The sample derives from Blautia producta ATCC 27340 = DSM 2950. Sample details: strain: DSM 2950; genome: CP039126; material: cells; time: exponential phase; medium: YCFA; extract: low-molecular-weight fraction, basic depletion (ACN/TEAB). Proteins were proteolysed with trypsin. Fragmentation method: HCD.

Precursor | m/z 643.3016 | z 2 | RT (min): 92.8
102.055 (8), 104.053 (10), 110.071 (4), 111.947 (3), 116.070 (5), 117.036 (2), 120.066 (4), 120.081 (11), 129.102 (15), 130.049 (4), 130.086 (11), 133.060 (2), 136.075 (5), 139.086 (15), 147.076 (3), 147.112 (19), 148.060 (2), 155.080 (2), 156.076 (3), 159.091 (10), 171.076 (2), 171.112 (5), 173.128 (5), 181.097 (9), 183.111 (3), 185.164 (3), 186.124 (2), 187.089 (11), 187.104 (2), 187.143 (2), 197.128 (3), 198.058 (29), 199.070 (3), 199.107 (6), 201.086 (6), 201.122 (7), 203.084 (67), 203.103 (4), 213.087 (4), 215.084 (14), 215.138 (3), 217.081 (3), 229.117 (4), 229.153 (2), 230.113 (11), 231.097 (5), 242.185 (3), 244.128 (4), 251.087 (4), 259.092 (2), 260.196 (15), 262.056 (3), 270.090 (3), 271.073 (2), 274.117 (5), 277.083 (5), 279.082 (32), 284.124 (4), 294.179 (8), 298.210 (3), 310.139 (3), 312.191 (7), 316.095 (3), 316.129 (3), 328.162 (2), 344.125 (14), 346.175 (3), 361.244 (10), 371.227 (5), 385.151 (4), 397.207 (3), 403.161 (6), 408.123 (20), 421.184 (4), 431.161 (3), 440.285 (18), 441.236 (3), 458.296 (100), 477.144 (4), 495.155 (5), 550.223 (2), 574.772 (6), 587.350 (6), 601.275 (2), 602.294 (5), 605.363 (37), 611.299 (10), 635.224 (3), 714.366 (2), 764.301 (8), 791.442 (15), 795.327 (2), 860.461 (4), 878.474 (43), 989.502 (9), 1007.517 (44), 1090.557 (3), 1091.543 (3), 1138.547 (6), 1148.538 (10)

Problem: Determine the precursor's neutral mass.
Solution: Subtract 1.00728 from the m/z and multiply the result by 2: 1284.589 Da.

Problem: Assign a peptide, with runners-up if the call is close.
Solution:
  M(ox)MESWFPTLK: 0.85
  MM(ox)ESWFPTLK: 0.10
The site of the modification is ambiguous.

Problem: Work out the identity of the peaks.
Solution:
458.296  y4
1007.517  y8
878.474  y7
605.363  y5
279.082  b2
408.123  b3
147.112  y1
440.285  y4-18
791.442  y6
260.196  y2
129.102  y1-18
215.084  b2-64
344.125  b3-64
130.086  y1-17
120.081  immonium F
159.091  immonium W
361.244  y3
611.299  precursor-64(2+)
104.053  immonium M
989.502  y8-18
181.097  internal PT-18
102.055  immonium E
294.179  y5-18(2+)
764.301  b6-64
312.191  internal PTL
403.161  internal ESW
199.107  internal PT
587.350  y5-18
1138.547  y9
274.117  internal SW
171.112  internal PT-28
495.155  b4
385.151  internal ESW-18
251.087  a2
477.144  b4-18
860.461  y7-18
421.184  internal SWF
242.185  y2-18
199.070  internal ES-18
431.161  b4-64
215.138  internal TL
197.128  internal TL-18
217.081  internal ES
346.175  internal FPT
187.143  internal TL-28
550.223  internal ESWF
328.162  internal FPT-18

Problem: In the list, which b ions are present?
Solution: b2, b3 and b4.

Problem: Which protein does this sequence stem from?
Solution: Transcriptional regulator (GXM18_19640, A0ABX6JGN4), residues 76 to 85.

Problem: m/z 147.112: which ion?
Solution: m/z 147.112, ion y1, the last residue (K), charge 1+.

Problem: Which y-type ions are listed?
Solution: y1, y2, y3, y4, y5, y6, y7, y8 and y9.